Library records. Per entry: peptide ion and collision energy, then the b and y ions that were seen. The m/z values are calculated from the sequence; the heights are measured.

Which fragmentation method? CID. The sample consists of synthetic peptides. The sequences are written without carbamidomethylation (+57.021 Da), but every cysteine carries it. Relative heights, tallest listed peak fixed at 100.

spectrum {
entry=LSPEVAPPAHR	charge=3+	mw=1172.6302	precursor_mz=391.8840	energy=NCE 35
(175.119 2%) [y1] (192.111 1%) [y3++] (201.123 22%) [b2] (289.164 20%) [y5++] (298.176 1%) [b3] (312.178 2%) [y2] (324.682 1%) [y6++] (374.217 20%) [y7++] (383.215 34%) [y3] (427.219 1%) [b4]
(438.738 1%) [y8++] (480.268 11%) [y4] (487.264 100%) [y9++] (500.267 1%) [b10++] (526.287 2%) [b5] (530.780 6%) [y10++] (577.320 5%) [y5] (597.324 5%) [b6] (648.358 1%) [y6] (694.377 1%) [b7]
(747.426 1%) [y7] (862.467 1%) [b9]
}

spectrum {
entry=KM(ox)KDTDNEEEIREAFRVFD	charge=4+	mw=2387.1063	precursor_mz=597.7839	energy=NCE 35
(207.441 1%) [b5+++] (245.783 1%) [b6+++] (260.133 1%) [b4++] (276.138 2%) [b2] (281.113 2%) [y2] (283.797 1%) [b7+++] (310.657 1%) [b5++] (342.179 1%) [y5++] (347.182 1%) [y8+++] (368.171 12%) [b6++]
(369.826 2%) [b9+++] (380.182 1%) [y3] (384.877 2%) [y9+++] (404.233 1%) [b3] (425.192 2%) [b7++] (427.891 1%) [y10+++] (442.219 1%) [y7++] (489.713 2%) [b8++] (502.568 4%) [b12+++] (513.919 2%) [y12+++]
(519.260 3%) [b4] (520.270 7%) [y8++] (536.283 5%) [y4] (545.582 2%) [b13+++] (551.934 3%) [y13+++] (554.235 8%) [b9++] (569.261 16%) [b14+++] (576.812 100%) [y9++] (590.276 2%) [y14+++] (618.284 1%) [b15+++]
(618.756 11%) [b10++] (620.307 5%) [b5] (623.959 2%) [y15+++] (641.333 24%) [y10++] (662.301 1%) [y16+++] (670.318 2%) [b16+++] (675.298 1%) [b11++] (683.351 4%) [y5] (703.341 3%) [b17+++] (705.854 70%) [y11++]
(735.334 4%) [b6] (752.364 11%) [b18+++] (754.011 25%) [y18+++] (754.388 25%) [y6] (770.376 35%) [y12++] (827.397 46%) [y13++] (849.377 1%) [b7] (853.388 1%) [b14++] (883.431 2%) [y7] (884.910 4%) [y14++]
(935.434 4%) [y15++] (978.420 1%) [b8] (992.948 2%) [y16++] (1004.973 1%) [b16++] (1039.532 1%) [y8] (1054.507 1%) [b17++] (1107.462 1%) [b9] (1152.616 1%) [y9] (1236.505 1%) [b10]
}

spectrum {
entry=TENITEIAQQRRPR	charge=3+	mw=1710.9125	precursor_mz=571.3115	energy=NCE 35
(175.119 1%) [y1] (214.640 1%) [y3++] (231.098 11%) [b2] (272.172 1%) [y2] (345.140 7%) [b3] (356.720 1%) [y5++] (420.749 2%) [y6++] (428.273 1%) [y3] (456.268 4%) [y7++] (458.225 3%) [b4]
(512.810 8%) [y8++] (577.331 2%) [y9++] (584.374 1%) [y4] (627.855 42%) [y10++] (642.831 1%) [b11++] (684.397 23%) [y11++] (688.315 1%) [b6] (712.432 1%) [y5] (720.881 2%) [b12++] (741.418 100%) [y12++]
(769.408 1%) [b13++] (801.399 1%) [b7] (805.940 6%) [y13++] (840.491 1%) [y6] (872.436 1%) [b8] (1284.654 1%) [b11]
}

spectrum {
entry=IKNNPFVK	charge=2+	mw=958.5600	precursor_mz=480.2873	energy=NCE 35
(147.113 3%) [y1] (242.186 12%) [b2] (246.181 2%) [y2] (356.229 3%) [b3] (393.250 2%) [y3] (407.235 1%) [b7++] (423.745 40%) [y7++] (490.302 8%) [y4] (567.325 1%) [b5] (604.345 7%) [y5]
(714.393 3%) [b6] (718.388 100%) [y6] (813.462 16%) [b7] (846.483 4%) [y7]
}

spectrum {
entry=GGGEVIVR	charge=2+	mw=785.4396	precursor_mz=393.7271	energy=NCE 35
(115.050 1%) [b2] (172.072 4%) [b3] (175.119 10%) [y1] (274.187 38%) [y2] (301.114 48%) [b4] (308.195 1%) [y5++] (336.706 21%) [y6++] (365.216 16%) [y7++] (387.271 92%) [y3] (400.183 13%) [b5]
(486.340 100%) [y4] (513.267 25%) [b6] (612.335 14%) [b7] (615.382 6%) [y5] (672.404 12%) [y6] (729.425 1%) [y7]
}

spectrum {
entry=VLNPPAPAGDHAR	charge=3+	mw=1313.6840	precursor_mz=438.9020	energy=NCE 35
(175.119 1%) [y1] (192.111 1%) [y3++] (213.160 20%) [b2] (246.156 1%) [y2] (278.135 1%) [y5++] (327.203 18%) [b3] (383.215 1%) [y3] (397.699 1%) [y8++] (424.255 1%) [b4] (446.225 7%) [y9++]
(494.752 60%) [y10++] (498.242 1%) [y4] (521.308 1%) [b5] (535.275 1%) [b11++] (551.773 100%) [y11++] (555.263 1%) [y5] (592.345 1%) [b6] (608.315 3%) [y12++] (626.300 1%) [y6] (689.398 1%) [b7]
(723.353 1%) [y7] (794.390 1%) [y8] (817.457 1%) [b9] (891.443 1%) [y9] (932.484 1%) [b10]
}

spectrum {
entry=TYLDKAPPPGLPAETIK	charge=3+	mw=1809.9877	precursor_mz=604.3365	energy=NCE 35
(181.126 1%) [y3++] (260.197 1%) [y2] (265.118 13%) [b2] (311.166 1%) [b5++] (329.692 20%) [y6++] (346.684 1%) [b6++] (361.245 1%) [y3] (378.202 4%) [b3] (386.234 3%) [y7++] (395.211 5%) [b7++]
(414.745 1%) [y8++] (443.737 10%) [b8++] (463.271 3%) [y9++] (490.287 2%) [y4] (492.263 6%) [b9++] (493.229 2%) [b4] (511.798 10%) [y10++] (520.774 8%) [b10++] (560.324 21%) [y11++] (561.324 15%) [y5]
(577.316 44%) [b11++] (595.843 7%) [y12++] (621.324 2%) [b5] (625.843 1%) [b12++] (658.377 42%) [y6] (661.361 2%) [b13++] (692.361 13%) [b6] (717.404 18%) [y14++] (725.882 1%) [b14++] (771.461 2%) [y7]
(773.946 100%) [y15++] (776.406 3%) [b15++] (789.414 6%) [b7] (828.483 6%) [y8] (832.948 1%) [b16++] (855.477 3%) [y16++] (886.467 1%) [b8] (925.535 16%) [y9] (983.520 1%) [b9] (1022.588 2%) [y10]
(1040.541 3%) [b10] (1119.641 1%) [y11] (1153.625 7%) [b11] (1190.678 1%) [y12]
}

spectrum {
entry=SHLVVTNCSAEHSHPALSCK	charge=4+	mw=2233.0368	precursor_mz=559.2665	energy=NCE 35
(219.129 1%) [b4++] (225.098 37%) [b2] (254.133 2%) [y4++] (271.474 1%) [y7+++] (300.485 1%) [y8+++] (307.143 2%) [y2] (319.187 2%) [b6++] (338.178 100%) [y6++] (338.182 100%) [b3] (346.171 3%) [y9+++]
(376.208 11%) [b7++] (389.185 2%) [y10+++] (394.175 10%) [y3] (406.708 2%) [y7++] (437.251 20%) [b4] (441.875 5%) [y12+++] (445.875 8%) [b12+++] (450.224 9%) [y8++] (456.224 10%) [b8++] (474.886 5%) [b13+++]
(495.219 25%) [y13+++] (507.260 21%) [y4] (518.753 14%) [y9++] (520.572 14%) [b14+++] (533.233 24%) [y14+++] (535.258 8%) [b10++] (536.319 21%) [b5] (552.923 15%) [b15+++] (566.916 7%) [y15+++] (576.602 9%) [b16+++]
(578.297 12%) [y5] (583.275 36%) [y10++] (599.780 23%) [b11++] (599.938 23%) [y16+++] (614.297 4%) [b17+++] (618.793 45%) [y11++] (632.961 49%) [y17+++] (637.367 10%) [b6] (643.307 1%) [b18+++] (662.309 67%) [y12++]
(668.309 7%) [b12++] (670.656 87%) [y18+++] (675.349 22%) [y6] (711.825 4%) [b13++] (716.342 3%) [y19+++] (742.324 41%) [y13++] (751.410 7%) [b7] (780.355 46%) [b14++] (799.346 18%) [y14++] (812.408 2%) [y7]
(828.881 1%) [b15++] (849.870 26%) [y15++] (864.400 1%) [b16++] (899.404 33%) [y16++] (899.440 33%) [y8] (911.440 3%) [b8] (948.938 1%) [y17++] (964.458 1%) [b18++] (998.472 1%) [b9] (1005.480 1%) [y18++]
(1036.499 1%) [y9] (1069.510 1%) [b10] (1165.542 1%) [y10] (1323.611 1%) [y12] (1335.611 1%) [b12]
}

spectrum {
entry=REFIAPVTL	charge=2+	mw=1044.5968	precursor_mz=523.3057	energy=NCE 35
(233.150 34%) [y2] (286.151 1%) [b2] (332.218 1%) [y3] (357.700 2%) [b6++] (407.235 5%) [b7++] (429.271 68%) [y4] (433.219 1%) [b3] (457.758 100%) [b8++] (500.308 18%) [y5] (546.303 16%) [b4]
(613.392 1%) [y6] (617.341 73%) [b5] (714.393 1%) [b6] (760.460 1%) [y7] (813.462 63%) [b7] (914.509 14%) [b8]
}

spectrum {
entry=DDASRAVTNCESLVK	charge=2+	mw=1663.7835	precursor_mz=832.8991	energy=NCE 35
(246.181 2%) [y2] (302.098 1%) [b3] (358.172 1%) [b7++] (359.265 5%) [y3] (389.130 1%) [b4] (408.696 1%) [b8++] (425.210 1%) [y7++] (446.297 9%) [y4] (465.717 1%) [b9++] (525.268 1%) [y9++]
(545.231 6%) [b5] (545.733 6%) [b10++] (560.787 1%) [y10++] (575.340 3%) [y5] (610.254 2%) [b11++] (616.269 4%) [b6] (638.838 2%) [y11++] (653.770 3%) [b12++] (682.354 2%) [y12++] (710.312 3%) [b13++]
(715.337 25%) [b7] (717.872 100%) [y13++] (735.371 4%) [y6] (759.846 1%) [b14++] (775.386 52%) [y14++] (816.385 8%) [b8] (849.413 3%) [y7] (930.428 10%) [b9] (950.461 11%) [y8] (1049.530 4%) [y9]
(1090.458 3%) [b10] (1120.567 6%) [y10] (1219.501 14%) [b11] (1276.668 1%) [y11] (1306.533 8%) [b12] (1363.700 1%) [y12] (1419.617 16%) [b13] (1434.737 1%) [y13] (1518.685 16%) [b14] (1549.764 1%) [y14]
}

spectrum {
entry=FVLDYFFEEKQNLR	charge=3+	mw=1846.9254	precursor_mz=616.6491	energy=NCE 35
(175.119 1%) [y1] (247.144 7%) [b2] (265.656 1%) [y4++] (288.203 1%) [y2] (329.703 1%) [y5++] (360.228 1%) [b3] (394.225 1%) [y6++] (402.246 1%) [y3] (458.746 1%) [y7++] (475.255 1%) [b4]
(530.305 1%) [y4] (532.280 1%) [y8++] (605.814 2%) [y9++] (638.318 1%) [b5] (658.399 1%) [y5] (659.821 1%) [b10++] (687.346 5%) [y10++] (723.851 1%) [b11++] (744.859 13%) [y11++] (785.387 1%) [b6]
(787.442 1%) [y6] (801.402 100%) [y12++] (850.936 3%) [y13++] (916.485 1%) [y7] (932.455 1%) [b7] (1061.498 1%) [b8] (1063.553 1%) [y8] (1190.540 1%) [b9] (1210.621 1%) [y9] (1318.635 1%) [b10]
(1446.694 1%) [b11] (1560.737 1%) [b12]
}

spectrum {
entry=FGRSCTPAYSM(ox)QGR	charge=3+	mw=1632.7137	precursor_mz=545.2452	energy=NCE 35
(175.119 3%) [y1] (181.103 1%) [b3++] (205.097 1%) [b2] (232.140 6%) [y2] (254.121 3%) [y4++] (297.637 6%) [y5++] (304.634 2%) [b5++] (355.158 16%) [b6++] (360.199 13%) [y3] (361.198 5%) [b3]
(379.169 39%) [y6++] (403.684 8%) [b7++] (414.687 2%) [y7++] (439.203 49%) [b8++] (463.213 100%) [y8++] (507.234 67%) [y4] (513.737 18%) [y9++] (520.735 34%) [b9++] (564.251 22%) [b10++] (594.266 68%) [y5]
(608.261 6%) [b5] (637.768 7%) [b11++] (701.798 24%) [b12++] (709.309 49%) [b6] (715.319 4%) [y12++] (730.308 7%) [b13++] (743.830 3%) [y13++] (757.330 51%) [y6] (806.361 1%) [b7] (828.367 9%) [y7]
(877.398 20%) [b8] (925.420 23%) [y8] (1026.467 1%) [y9] (1040.462 4%) [b9] (1127.494 1%) [b10] (1186.498 1%) [y10]
}

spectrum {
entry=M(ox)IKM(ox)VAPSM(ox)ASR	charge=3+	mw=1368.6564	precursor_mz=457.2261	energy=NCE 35
(167.098 1%) [y3++] (175.119 1%) [y1] (195.114 1%) [b3++] (240.615 1%) [y4++] (261.127 1%) [b2] (262.151 1%) [y2] (268.632 1%) [b4++] (284.131 1%) [y5++] (318.166 8%) [b5++] (332.658 39%) [y6++]
(333.188 39%) [y3] (353.685 100%) [b6++] (368.176 2%) [y7++] (389.222 1%) [b3] (402.211 2%) [b7++] (417.711 1%) [y8++] (445.727 6%) [b8++] (480.223 2%) [y4] (491.228 1%) [y9++] (519.245 1%) [b9++]
(536.257 1%) [b4] (554.764 1%) [b10++] (555.276 2%) [y10++] (567.255 5%) [y5] (598.280 1%) [b11++] (611.818 2%) [y11++] (635.326 13%) [b5] (664.308 72%) [y6] (706.363 18%) [b6] (735.345 1%) [y7]
(803.415 1%) [b7] (890.447 1%) [b8]
}

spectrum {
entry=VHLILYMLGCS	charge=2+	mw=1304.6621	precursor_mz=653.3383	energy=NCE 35
(237.135 2%) [b2] (266.081 11%) [y2] (323.102 20%) [y3] (350.219 7%) [b3] (370.229 1%) [b6++] (435.749 3%) [b7++] (436.186 35%) [y4] (463.303 16%) [b4] (492.291 11%) [b8++] (520.802 9%) [b9++]
(567.227 82%) [y5] (576.387 48%) [b5] (600.817 86%) [b10++] (603.804 1%) [y10++] (730.290 43%) [y6] (739.450 100%) [b6] (843.374 23%) [y7] (870.491 67%) [b7] (956.458 4%) [y8] (983.575 95%) [b8]
(1040.596 31%) [b9] (1069.542 7%) [y9] (1200.627 2%) [b10]
}